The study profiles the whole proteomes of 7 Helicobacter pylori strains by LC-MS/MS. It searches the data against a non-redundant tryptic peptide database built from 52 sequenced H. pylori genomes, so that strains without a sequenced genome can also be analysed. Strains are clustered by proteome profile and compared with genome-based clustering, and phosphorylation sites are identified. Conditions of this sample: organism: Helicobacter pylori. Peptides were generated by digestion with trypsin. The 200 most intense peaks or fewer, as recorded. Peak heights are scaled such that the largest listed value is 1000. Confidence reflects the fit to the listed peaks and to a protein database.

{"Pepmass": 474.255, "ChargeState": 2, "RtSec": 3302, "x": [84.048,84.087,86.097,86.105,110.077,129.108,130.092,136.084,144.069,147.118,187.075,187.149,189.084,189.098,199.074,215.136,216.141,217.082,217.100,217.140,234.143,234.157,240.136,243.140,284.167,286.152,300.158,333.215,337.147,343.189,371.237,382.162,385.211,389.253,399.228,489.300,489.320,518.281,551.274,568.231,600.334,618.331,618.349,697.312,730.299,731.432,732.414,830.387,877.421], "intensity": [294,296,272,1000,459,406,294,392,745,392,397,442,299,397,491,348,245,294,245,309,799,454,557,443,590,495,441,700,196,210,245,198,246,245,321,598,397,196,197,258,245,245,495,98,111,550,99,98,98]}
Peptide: DTLEGVVSK
Confidence in the match: high, 99%
Modified residues: none
Chemical formula: C40H70N10O16
Monoisotopic mass: 946.4971 Da
Intensity explained: 30%
Bond coverage: 5 of 8
Precursor neutral mass: 946.495 Da
Residues the ladder does not order: D1-T2, G5-V6, S8-K9
Assigned peaks:
mz,ion
86.097,immonium L/I
189.084,a2
199.074,b2-H2O
217.082,b2
234.143,y2
300.158,int(LEG)
333.215,y3
385.211,int(EGVV)
489.300,y5
600.334,y6-H2O
618.349,y6
731.432,y7